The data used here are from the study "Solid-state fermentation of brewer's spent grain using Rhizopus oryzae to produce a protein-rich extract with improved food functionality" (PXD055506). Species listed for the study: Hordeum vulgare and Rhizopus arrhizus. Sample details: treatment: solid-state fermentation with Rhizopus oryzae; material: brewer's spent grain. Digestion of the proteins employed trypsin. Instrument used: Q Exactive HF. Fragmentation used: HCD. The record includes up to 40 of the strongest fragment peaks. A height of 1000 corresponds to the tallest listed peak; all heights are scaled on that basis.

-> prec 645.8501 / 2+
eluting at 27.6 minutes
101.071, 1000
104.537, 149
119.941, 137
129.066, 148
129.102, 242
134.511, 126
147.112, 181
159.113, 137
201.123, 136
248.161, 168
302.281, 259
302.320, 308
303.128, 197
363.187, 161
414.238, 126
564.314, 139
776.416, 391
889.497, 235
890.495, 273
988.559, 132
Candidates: {"SSQVISNVLDTK": "99%"}
Explained intensity: 58% | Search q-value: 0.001 | Measured neutral mass: 1289.686 Da | Residues whose order the peaks leave open: S1-Q3, S6-L9
Peak labels: imm. Q = 101.071, y(1)-H2O = 129.102, y(1) = 147.112, y(2) = 248.161, b(3) = 303.128, y(3) = 363.187, y(7) = 776.416, y(8) = 889.497, y(9) = 988.559